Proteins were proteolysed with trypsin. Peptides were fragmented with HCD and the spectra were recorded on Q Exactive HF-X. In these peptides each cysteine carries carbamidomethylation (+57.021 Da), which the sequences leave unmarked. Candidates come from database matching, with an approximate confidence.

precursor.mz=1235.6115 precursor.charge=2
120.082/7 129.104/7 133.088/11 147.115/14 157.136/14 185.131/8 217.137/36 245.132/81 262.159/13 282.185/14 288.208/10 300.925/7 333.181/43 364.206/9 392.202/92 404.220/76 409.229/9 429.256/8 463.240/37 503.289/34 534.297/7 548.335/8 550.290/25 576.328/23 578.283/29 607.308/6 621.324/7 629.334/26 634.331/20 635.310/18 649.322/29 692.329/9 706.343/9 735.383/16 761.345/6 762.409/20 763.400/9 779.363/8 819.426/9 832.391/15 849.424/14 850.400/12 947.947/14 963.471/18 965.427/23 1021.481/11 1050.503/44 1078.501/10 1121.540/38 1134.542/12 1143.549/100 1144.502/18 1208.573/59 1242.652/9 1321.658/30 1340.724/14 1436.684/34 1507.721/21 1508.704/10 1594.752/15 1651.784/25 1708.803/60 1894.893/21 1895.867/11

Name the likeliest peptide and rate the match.
AIPFFWGGSADLSASNNTMVAGEK (0.99)

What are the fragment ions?
120.082 [immonium F], 129.104 [y(1)-H2O], 147.115 [y(1)], 157.136 [a(2)], 185.131 [b(2)], 217.137 [int(PF-CO)], 245.132 [int(PF)], 282.185 [b(3)], 333.181 [y(3)], 392.202 [int(PFF)], 404.220 [y(4)], 429.256 [b(4)], 503.289 [y(5)], 576.328 [b(5)], 578.283 [int(PFFW)], 634.331 [y(6)], 635.310 [int(PFFWG)], 692.329 [int(PFFWGG)], 735.383 [y(7)], 762.409 [b(6)], 819.426 [b(7)], 832.391 [y(8)-NH3], 849.424 [y(8)], 947.947 [y(19) 2+], 1021.481 [y(20) 2+], 1050.503 [y(10)], 1121.540 [y(11)], 1134.542 [y(22)-H2O 2+], 1143.549 [y(22) 2+], 1208.573 [y(12)], 1321.658 [y(13)], 1436.684 [y(14)], 1594.752 [y(16)], 1651.784 [y(17)], 1708.803 [y(18)], 1894.893 [y(19)]